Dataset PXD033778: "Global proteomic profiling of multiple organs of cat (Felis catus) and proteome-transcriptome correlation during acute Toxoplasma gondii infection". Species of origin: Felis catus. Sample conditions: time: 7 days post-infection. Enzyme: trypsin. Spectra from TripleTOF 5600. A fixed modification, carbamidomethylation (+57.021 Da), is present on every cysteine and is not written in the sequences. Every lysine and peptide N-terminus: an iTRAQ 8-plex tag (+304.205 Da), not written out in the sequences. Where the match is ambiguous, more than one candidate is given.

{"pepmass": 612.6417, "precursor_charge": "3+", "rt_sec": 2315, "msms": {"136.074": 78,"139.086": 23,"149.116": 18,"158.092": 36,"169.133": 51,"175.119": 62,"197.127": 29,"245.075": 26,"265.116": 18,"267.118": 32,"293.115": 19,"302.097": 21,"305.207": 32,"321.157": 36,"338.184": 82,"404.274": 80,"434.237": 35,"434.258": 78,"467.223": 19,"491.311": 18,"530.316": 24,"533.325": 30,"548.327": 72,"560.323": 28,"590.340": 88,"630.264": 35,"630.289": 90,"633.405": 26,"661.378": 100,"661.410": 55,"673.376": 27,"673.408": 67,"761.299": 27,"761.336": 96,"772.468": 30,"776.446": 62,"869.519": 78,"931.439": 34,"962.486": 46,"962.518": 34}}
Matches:
1. VSGLDEGLMYEYR [high, 99%]
PTMs: only the fixed ones
Formula: C74[13C]7H126N19[15N]O26S
Calculated mass: 1834.9078 Da
Explained intensity: 52%
Backbone bonds with an ion: 12 of 12
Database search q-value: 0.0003
Protein match: Titin (TTN, A0ABI8A553)
Residues: 27791-27803
Protein's organism: Felis catus
Observed mass: 1834.903 Da
Fragment matches: 175.119 y1 | 338.184 y2 | 467.223 y3 | 630.289 y4 | 761.336 y5 | 931.439 y7 | 404.274 b1 | 491.311 b2 | 548.327 b3 | 661.410 b4 | 776.446 b5 | 962.518 b7 | 158.092 y1-NH3 | 321.157 y2-NH3 | 530.316 b3-H2O | 245.075 int(DE) | 265.116 int(YE-CO) | 293.115 int(YE) | 302.097 int(DEG) | 136.074 Imm-Y